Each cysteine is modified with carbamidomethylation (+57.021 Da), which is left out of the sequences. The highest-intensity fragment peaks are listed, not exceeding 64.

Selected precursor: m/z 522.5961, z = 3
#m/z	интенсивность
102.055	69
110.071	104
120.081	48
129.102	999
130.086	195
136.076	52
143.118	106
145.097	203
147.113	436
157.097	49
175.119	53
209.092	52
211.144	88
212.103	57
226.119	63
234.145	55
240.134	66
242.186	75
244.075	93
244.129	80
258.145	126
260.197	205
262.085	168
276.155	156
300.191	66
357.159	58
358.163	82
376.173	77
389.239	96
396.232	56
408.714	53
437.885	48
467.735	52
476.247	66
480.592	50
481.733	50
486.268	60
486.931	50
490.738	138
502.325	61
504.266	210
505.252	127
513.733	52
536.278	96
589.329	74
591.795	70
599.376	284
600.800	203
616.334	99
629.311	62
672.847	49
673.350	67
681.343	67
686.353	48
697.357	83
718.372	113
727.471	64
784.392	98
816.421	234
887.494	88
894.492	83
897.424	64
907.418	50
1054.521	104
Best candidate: KN[+0.9840]NKYDNGIEIEK
Reliability: tentative, 50%
Not ruled out: KNN[+0.9840]KYDNGIEIEK (doubtful, 30%); KNNKYDN[+0.9840]GIEIEK (doubtful, 10%)
The peaks do not settle the modification site.
Explained peaks (top candidate): imm. E 102.055 | y1-H2O 129.102 | y1-NH3 130.086 | imm. Y 136.076 | y1 147.113 | b2-H2O 226.119 | b2 244.129 | y2-H2O 258.145 | y2 276.155 | y3 389.239 | b4 486.268

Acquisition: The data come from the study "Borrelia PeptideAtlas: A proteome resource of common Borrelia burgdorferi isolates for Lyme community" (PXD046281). Source species: Borreliella burgdorferi. Recorded for this sample: run type: fraction series; strain: B31-5A4; extract: total proteome, high pH reversed-phase fractionation; fraction: fraction 10.